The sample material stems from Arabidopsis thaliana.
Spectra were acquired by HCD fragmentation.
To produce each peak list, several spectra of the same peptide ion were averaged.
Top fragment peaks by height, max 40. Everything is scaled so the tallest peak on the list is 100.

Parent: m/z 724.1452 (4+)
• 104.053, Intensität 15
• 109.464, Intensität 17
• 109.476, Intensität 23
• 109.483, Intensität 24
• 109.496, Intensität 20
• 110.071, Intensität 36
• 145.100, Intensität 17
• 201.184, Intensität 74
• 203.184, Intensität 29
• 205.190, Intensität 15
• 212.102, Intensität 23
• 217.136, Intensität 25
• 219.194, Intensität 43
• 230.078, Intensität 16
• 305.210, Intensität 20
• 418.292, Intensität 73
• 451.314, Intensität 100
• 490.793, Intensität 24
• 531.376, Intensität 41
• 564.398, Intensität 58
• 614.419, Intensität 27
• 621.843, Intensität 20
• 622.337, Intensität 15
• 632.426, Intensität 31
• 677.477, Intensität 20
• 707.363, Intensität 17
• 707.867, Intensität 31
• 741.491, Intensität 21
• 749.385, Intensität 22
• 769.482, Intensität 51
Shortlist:
- [+304.2054]-IITHPNFN[+0.9840]GN[+0.9840]TLDNDIMLIK[+304.2054] (prob. 45%)
- [+304.2054]-IITHPNFN[+0.9840]GNTLDN[+0.9840]DIMLIK[+304.2054] (prob. 40%)
- [+304.2054]-IITHPN[+0.9840]FN[+0.9840]GNTLDNDIMLIK[+304.2054] (prob. 10%)
These differ only in where the modification sits.
Assigned peaks under the best match: 104.053 = immonium M, 110.071 = immonium H, 212.102 = internal-PN, 230.078 = internal-DN, 305.210 = whole tag, 418.292 = b1, 451.314 = y1, 490.793 = b6++, 531.376 = b2, 564.398 = y2, 614.419 = b3-H2O, 621.843 = b8++, 622.337 = b8++ 13C, 632.426 = b3, 677.477 = y3, 707.867 = b10++, 741.491 = a4, 749.385 = b11-H2O++, 769.482 = b4